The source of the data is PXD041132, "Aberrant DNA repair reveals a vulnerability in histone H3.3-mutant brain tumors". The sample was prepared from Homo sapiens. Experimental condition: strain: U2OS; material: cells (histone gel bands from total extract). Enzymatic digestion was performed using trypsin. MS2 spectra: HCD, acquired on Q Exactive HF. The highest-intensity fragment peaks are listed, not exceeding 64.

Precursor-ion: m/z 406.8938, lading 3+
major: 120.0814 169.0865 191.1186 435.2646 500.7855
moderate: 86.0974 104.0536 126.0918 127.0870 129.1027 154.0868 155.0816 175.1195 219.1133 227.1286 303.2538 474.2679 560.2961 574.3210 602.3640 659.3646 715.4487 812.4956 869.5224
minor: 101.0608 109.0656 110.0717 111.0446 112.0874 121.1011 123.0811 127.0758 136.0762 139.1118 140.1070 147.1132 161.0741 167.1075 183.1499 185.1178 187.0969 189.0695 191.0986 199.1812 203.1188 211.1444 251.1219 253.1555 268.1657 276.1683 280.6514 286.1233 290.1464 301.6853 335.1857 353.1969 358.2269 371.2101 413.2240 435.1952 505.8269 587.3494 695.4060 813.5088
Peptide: AFMGPLKK(+56.03)DR
Match confidence: 90%
Alternatives: -
Mods: propionylation on K8; Calculated mass: 1217.6591 Da; Mass error: +0.4 ppm; Share of listed intensity explained: 63%; Backbone bonds with an ion: 9 of 9; Protein's organism: Homo sapiens
Ion assignments:
- imm(L/I), 86.0974
- imm(M), 104.0536
- imm(R-NH3), 112.0874
- imm(F), 120.0814
- int GP-CO, 127.0870
- int GP, 155.0816
- int MG-CO, 161.0741
- y1+, 175.1195
- int PL-CO, 183.1499
- int MG, 189.0695
- a2+, 191.1186
- int PL, 211.1444
- b2+, 219.1133
- int GPL, 268.1657
- int MGP, 286.1233
- y2+, 290.1464
- y4++, 301.6853
- y5++, 358.2269
- y7++, 435.2646
- y3+, 474.2679
- y8++, 500.7855
- y9++, 574.3210
- y4+, 602.3640
- y5+, 715.4487
- y6+, 812.4956
- y7+, 869.5224